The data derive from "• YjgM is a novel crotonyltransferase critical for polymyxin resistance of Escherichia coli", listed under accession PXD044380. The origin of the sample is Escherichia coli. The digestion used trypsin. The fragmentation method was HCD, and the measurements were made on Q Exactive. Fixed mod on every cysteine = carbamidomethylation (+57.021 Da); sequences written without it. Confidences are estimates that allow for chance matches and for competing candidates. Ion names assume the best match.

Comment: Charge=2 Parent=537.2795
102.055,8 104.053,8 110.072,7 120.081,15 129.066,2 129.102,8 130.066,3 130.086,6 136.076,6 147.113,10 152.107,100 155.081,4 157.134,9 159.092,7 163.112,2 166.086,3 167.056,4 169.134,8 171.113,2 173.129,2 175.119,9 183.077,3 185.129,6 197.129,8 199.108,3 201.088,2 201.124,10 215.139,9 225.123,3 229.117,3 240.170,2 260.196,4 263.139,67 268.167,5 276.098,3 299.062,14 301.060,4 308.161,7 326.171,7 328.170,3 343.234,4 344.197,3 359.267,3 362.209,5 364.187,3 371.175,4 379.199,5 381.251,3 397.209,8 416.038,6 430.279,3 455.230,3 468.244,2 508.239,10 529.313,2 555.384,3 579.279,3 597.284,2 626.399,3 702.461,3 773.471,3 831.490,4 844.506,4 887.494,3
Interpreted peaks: y1 (166.086); y2 (263.139); y3 (364.187); b2 (201.088); b5 (597.284); b2-H2O (183.077); b4-H2O (508.239); b5-H2O (579.279); b7-H2O^2 (397.209); a1 (102.055); internal-K[Crotonyl]AL (381.251); internal-AEK[Crotonyl]A (468.244); immonium F (120.081)
Likeliest peptide: EAEK[Crotonyl]ALTPF
Estimated confidence: probable
PTMs: crotonylation on K4
Chemical formula: C50H76N10O16
Calculated mass: 1072.5441 Da
Matched intensity: 27%
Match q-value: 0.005
Protein: Chaperone protein HtpG (htpG, P0A6Z5)
Organism: Escherichia coli
Specificity: one end was not made by the enzyme
Order not fixed by the main ion series: E1-A2, E3-A5